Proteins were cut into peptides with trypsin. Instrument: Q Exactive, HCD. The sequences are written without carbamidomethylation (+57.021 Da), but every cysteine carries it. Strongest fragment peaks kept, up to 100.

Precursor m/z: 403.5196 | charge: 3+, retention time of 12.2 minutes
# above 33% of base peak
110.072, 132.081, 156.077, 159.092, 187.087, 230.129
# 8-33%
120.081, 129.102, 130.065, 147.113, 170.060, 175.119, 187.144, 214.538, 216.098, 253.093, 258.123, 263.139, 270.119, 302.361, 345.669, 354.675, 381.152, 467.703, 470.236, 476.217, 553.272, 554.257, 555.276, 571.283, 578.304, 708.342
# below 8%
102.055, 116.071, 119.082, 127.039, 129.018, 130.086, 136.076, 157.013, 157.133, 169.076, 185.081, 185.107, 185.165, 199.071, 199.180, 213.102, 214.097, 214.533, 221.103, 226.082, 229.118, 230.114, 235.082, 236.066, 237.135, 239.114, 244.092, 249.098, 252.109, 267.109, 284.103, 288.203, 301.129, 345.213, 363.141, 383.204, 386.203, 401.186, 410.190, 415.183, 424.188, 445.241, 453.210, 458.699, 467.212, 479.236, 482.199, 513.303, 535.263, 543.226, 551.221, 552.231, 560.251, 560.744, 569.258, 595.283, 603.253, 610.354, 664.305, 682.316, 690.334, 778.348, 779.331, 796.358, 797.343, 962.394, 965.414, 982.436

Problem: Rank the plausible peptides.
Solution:
* AWNEHTSINH, probability 99%

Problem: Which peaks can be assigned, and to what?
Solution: 156.077 y1 +H, 270.119 y2 +N, 383.204 y3 +I, 470.236 y4 +S, 571.283 y5 +T, 708.342 y6 +H, 354.675 y6^2, 476.217 y8^2 +NE, 569.258 y9^2 +W, 258.123 b2 +AW, 252.109 y2-H2O, 253.093 y2-NH3, 453.210 y4-NH3, 553.272 y5-H2O, 554.257 y5-NH3, 690.334 y6-H2O, 345.669 y6-H2O^2, 410.190 y7-H2O^2, 467.212 y8-H2O^2, 467.703 y8-NH3^2, 560.251 y9-H2O^2, 560.744 y9-NH3^2, 230.129 a2, 216.098 NE-CO internal, 221.103 HT-H2O internal, 226.082 NE-H2O internal, 239.114 HT internal, 244.092 NE internal, 249.098 EH-H2O internal, 267.109 EH internal, 301.129 WN internal, 363.141 NEH-H2O internal, 381.152 NEH internal, 482.199 NEHT internal, 102.055 imm E, 110.072 imm H, 159.092 imm W

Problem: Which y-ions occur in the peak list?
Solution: y1, y2, y3, y4, y5, y6, y8 and y9.